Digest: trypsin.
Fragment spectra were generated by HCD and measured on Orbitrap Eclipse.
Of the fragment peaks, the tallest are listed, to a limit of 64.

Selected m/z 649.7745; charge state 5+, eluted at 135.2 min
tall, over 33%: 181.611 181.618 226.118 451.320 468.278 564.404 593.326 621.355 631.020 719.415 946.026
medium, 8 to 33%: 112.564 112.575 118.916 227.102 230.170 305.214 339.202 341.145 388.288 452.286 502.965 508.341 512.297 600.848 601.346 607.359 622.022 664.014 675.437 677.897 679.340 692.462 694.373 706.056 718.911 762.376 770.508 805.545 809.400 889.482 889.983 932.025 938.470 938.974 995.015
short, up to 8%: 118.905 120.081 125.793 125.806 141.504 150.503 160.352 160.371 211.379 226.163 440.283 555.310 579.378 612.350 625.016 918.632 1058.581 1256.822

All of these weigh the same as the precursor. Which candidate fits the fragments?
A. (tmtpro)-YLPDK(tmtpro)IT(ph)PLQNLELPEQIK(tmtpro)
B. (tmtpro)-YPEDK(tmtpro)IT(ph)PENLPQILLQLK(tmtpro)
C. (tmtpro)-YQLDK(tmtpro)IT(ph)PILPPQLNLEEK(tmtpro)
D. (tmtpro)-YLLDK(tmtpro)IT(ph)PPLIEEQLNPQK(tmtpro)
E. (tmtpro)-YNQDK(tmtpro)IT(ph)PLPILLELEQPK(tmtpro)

Answer: B

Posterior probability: 0.99
What each peak is:
| m/z | ion |
|---|---|
| 451.320 | y1 |
| 719.415 | b7-98^2 |
| 621.355 | b5^2 |
| 564.404 | y2 |
| 226.118 | int(PQ) |
| 468.278 | b1 |
| 946.026 | y13^2 |
| 677.897 | b6^2 |
| 692.462 | y3 |
| 305.214 | tag ion |
| 675.437 | y3-17 |
| 339.202 | int(LPQ) |
| 805.545 | y4 |
| 809.400 | b4 |
| 889.983 | b10-98^2 isotope |
| 452.286 | int(LPQI) |
| 938.974 | b10^2 isotope |
| 227.102 | int(PE) |
| 889.482 | b10-98^2 |
| 341.145 | int(PEN) |
| 679.340 | int(PENLPQ) |
| 694.373 | b3 |
| 938.470 | b10^2 |
| 995.015 | b11^2 |
| 226.163 | y1^2 |
| 612.350 | b5-18^2 |
| 1058.581 | b13-98^2 |
| 918.632 | y5 |
| 1256.822 | y8 |
| 440.283 | a1 |